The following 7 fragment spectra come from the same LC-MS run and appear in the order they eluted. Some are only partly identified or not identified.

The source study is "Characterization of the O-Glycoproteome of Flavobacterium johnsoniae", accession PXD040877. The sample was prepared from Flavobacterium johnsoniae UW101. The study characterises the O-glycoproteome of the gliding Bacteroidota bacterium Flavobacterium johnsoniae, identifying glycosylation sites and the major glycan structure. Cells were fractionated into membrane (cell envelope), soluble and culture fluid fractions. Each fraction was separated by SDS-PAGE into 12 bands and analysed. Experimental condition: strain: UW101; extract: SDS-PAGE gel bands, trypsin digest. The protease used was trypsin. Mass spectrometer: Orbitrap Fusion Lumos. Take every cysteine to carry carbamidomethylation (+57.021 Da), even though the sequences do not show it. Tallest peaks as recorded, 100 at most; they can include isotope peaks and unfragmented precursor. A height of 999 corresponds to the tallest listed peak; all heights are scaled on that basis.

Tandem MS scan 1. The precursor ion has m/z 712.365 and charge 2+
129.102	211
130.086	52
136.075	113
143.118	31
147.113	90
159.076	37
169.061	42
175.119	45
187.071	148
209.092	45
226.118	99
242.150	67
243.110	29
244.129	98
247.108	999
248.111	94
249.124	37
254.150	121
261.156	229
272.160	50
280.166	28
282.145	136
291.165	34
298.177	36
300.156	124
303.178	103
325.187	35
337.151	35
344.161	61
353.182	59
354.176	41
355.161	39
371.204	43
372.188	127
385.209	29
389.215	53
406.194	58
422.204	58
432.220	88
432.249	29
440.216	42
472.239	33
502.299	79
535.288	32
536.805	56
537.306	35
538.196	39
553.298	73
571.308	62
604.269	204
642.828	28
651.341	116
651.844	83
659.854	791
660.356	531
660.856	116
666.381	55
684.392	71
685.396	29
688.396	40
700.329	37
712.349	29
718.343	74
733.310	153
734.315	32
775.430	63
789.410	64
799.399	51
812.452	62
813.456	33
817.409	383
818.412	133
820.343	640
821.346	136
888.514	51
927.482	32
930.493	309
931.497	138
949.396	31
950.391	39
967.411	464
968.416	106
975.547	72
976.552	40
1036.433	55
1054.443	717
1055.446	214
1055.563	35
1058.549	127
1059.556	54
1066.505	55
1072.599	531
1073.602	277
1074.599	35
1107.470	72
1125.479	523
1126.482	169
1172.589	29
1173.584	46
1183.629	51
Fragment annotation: none made
Interpretation: unassigned

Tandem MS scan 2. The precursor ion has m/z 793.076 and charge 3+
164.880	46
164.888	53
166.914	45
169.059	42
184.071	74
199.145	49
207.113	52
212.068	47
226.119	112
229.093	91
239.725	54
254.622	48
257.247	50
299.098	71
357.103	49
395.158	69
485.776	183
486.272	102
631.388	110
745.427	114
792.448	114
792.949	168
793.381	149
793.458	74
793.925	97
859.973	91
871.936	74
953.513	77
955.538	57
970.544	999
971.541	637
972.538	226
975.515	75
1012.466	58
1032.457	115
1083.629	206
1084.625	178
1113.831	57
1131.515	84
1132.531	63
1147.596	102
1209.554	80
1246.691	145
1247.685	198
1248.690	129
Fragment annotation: none made
Interpretation: no confident match

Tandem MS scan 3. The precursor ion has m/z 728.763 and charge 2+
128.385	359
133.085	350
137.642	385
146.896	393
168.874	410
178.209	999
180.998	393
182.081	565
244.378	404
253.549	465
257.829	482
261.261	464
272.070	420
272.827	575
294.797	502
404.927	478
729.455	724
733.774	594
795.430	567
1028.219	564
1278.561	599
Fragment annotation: none made
Interpretation: unassigned

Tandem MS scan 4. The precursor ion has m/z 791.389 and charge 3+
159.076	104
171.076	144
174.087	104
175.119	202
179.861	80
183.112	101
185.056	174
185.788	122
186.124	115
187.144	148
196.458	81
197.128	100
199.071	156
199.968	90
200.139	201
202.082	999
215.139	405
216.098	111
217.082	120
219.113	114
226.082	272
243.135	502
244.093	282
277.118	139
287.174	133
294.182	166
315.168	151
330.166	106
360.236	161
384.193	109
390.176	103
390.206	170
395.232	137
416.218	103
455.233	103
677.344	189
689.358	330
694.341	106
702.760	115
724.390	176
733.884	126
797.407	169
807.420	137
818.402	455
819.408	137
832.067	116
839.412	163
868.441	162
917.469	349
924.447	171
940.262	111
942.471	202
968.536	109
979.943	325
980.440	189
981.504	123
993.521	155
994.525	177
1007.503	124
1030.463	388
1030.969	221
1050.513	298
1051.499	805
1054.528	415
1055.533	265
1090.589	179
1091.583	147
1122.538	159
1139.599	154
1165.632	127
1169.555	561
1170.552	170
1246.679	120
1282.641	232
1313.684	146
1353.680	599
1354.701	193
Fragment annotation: none made
Interpretation: unassigned

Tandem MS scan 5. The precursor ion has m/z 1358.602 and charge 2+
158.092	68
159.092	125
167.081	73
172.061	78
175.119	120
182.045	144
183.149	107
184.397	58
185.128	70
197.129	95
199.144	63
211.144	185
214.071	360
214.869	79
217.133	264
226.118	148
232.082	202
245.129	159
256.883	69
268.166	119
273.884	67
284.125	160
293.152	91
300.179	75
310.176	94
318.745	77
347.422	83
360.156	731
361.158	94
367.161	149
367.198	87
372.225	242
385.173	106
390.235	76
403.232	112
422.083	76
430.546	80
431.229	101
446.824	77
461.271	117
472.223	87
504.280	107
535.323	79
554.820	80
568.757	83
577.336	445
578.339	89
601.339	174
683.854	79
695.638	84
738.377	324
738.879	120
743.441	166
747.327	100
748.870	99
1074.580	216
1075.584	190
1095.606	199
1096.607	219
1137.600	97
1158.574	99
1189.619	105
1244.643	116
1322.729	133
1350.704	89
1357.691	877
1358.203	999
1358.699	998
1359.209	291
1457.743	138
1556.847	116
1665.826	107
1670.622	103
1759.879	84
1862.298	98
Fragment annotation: none made
Interpretation: not identified

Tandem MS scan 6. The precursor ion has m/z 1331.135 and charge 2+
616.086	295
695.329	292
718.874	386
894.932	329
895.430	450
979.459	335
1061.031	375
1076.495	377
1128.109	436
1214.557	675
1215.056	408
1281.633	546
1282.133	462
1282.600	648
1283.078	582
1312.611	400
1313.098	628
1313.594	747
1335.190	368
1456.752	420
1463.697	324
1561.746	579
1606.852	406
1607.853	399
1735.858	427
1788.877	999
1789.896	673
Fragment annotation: none made
Interpretation: not identified

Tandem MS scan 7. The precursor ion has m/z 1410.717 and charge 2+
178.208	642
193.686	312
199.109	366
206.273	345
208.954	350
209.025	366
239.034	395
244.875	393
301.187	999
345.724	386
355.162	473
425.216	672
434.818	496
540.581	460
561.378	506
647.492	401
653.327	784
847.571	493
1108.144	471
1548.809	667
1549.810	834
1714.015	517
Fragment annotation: none made
Interpretation: no reliable match